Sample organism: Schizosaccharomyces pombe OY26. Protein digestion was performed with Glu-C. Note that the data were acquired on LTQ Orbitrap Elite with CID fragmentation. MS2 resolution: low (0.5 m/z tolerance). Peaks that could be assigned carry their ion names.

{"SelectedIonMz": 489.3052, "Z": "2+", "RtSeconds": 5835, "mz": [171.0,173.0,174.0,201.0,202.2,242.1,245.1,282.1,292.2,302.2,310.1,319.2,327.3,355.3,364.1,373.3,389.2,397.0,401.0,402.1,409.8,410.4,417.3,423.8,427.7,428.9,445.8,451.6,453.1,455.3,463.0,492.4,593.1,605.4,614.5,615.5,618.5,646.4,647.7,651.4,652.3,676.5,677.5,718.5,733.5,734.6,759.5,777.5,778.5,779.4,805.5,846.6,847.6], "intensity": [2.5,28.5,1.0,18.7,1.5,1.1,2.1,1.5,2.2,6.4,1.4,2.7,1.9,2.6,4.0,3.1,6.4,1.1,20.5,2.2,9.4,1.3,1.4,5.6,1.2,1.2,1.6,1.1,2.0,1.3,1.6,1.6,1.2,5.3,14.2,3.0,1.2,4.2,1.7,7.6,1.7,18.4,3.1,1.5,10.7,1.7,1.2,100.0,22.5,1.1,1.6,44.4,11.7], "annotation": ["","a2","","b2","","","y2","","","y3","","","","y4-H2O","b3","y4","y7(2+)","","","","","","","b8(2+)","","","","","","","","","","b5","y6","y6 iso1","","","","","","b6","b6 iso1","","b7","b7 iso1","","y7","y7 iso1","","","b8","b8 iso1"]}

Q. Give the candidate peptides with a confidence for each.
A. SLYKLAGLL, confident, 99%

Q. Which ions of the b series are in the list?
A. b2, b3, b5, b6, b7 and b8.